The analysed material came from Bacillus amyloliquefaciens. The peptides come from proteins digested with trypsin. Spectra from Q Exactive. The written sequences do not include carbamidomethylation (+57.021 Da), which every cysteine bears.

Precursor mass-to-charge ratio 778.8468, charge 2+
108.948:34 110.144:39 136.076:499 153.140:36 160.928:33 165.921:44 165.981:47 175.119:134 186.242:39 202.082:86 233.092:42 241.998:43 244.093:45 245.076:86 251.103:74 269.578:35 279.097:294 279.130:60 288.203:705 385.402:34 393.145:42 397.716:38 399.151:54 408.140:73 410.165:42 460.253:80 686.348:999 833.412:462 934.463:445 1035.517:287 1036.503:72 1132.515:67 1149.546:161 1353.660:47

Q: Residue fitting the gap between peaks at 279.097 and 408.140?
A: The gap comes to 129.043. The residue that fits is glutamate (E), residue mass 129.043.

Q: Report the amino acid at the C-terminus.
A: R, that is, arginine.

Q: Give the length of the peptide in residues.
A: The peptide has 13 residues.

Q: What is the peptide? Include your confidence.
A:
1) YDENTTFPEGDLR	firm

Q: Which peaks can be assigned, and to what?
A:
175.119 → y1+
288.203 → y2+
460.253 → y4+
686.348 → y6+
833.412 → y7+
934.463 → y8+
1035.517 → y9+
1149.546 → y10+
279.097 → b2+
408.140 → b3+
1132.515 → y10-NH3+
251.103 → a2+
244.093 → internal EN
245.076 → internal DE
399.151 → internal PEGD
136.076 → Y immonium

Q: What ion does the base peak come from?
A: m/z 686.348 is assigned as y6+, that is, the last 6 residues (PEGDLR), charge 1+.

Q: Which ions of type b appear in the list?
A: b2 and b3.